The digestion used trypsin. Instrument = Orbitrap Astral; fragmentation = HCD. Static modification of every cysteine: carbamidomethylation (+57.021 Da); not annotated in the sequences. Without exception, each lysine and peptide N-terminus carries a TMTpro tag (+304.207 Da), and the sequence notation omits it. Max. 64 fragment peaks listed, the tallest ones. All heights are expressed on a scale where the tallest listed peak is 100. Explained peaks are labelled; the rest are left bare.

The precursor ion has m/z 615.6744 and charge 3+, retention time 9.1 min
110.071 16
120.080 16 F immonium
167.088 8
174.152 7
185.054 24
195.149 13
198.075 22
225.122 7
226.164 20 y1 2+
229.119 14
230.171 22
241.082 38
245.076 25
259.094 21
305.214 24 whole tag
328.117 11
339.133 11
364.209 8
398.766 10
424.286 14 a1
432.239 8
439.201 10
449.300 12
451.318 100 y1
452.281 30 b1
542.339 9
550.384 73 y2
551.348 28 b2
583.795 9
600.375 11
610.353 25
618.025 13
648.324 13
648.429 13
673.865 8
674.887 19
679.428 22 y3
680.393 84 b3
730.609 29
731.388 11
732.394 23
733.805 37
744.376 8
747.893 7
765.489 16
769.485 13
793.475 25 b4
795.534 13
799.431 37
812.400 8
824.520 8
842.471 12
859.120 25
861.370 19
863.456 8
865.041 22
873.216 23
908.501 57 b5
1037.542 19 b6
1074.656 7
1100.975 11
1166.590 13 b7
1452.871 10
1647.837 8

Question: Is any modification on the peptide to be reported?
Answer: No, none.

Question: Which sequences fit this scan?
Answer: FVELDEEEVK, confident

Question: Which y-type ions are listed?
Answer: y1, y2 and y3.